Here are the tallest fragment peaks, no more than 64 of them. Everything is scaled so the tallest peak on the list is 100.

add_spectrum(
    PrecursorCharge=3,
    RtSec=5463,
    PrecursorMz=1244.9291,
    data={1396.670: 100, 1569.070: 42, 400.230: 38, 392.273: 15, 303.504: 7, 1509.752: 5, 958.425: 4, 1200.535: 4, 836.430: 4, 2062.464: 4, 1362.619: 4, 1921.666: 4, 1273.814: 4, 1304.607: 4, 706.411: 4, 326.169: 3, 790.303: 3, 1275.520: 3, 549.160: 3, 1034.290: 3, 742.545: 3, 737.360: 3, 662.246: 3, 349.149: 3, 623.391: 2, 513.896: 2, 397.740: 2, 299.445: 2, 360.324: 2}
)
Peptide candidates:
  SNFFQLVAEDGIQLTDC(+57.02)GDIIPVELNEAEDPQR (90%)
Modifications: carbamidomethylation on C17; Elemental formula: C161H250N42O58S; Theoretical neutral mass: 3731.7625 Da; Explained intensity: 58%; Backbone bonds with an ion: 7 of 32; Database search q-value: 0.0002; Neutral mass: 3731.765 Da
Assigned peaks:
y3	400.230
y8	958.425
y12	1396.670
y13	1509.752
b3	349.149
b6	737.360
b7	836.430
b12-NH3	1304.607
int PVE	326.169

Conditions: The biological material was derived from Schistosoma mansoni. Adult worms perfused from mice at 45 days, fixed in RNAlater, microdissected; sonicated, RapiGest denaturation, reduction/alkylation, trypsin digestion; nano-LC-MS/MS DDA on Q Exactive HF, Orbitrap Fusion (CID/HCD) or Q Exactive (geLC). Experimental condition: material: esophageal fragment; time: adult, 45 days after mouse infection. Proteins were digested with trypsin.